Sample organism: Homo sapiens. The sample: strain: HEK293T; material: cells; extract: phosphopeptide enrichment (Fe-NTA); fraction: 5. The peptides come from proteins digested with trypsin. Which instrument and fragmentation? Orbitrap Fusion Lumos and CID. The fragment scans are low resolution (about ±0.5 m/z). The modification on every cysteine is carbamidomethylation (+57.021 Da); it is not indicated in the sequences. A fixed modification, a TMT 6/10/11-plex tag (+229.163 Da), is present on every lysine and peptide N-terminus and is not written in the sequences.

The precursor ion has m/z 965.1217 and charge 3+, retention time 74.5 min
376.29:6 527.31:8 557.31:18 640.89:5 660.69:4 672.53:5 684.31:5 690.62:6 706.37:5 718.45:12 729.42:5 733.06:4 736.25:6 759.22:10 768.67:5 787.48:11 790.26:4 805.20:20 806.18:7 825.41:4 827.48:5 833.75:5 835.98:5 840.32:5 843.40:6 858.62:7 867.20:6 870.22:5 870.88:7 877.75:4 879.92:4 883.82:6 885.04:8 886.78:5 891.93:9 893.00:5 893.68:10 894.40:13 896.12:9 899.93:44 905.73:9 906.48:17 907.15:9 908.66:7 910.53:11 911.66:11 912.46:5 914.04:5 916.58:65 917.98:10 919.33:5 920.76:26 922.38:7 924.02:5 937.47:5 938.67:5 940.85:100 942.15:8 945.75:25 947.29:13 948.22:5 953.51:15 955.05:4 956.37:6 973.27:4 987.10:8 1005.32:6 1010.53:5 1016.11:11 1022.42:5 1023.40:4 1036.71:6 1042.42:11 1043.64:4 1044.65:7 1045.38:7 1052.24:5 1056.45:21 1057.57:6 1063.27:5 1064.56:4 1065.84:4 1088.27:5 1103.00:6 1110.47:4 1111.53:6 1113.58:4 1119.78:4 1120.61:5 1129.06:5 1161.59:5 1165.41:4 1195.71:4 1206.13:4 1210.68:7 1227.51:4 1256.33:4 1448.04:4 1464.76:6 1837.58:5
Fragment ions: 557.31 = y5, 759.22 = y7, 1056.45 = y10, 1227.51 = y12, 718.45 = b4, 805.20 = b5, 1464.76 = b12, 1111.53 = b20²⁺, 947.29 = y20-H3PO4²⁺, 787.48 = b5-H2O, 1042.42 = b8-H3PO4, 910.53 = b16-H2O²⁺, 806.18 = b5 13C, 1057.57 = y10 13C
Likeliest peptide: M[+15.9949]EVLSPAS[+79.9663]PGGLSDGNPSLSDPSTPR, 55%; M[+15.9949]EVLS[+79.9663]PASPGGLSDGNPSLSDPSTPR, 25%; M[+15.9949]EVLSPASPGGLS[+79.9663]DGNPSLSDPSTPR, 5%
Precursor neutral mass: 2892.343 Da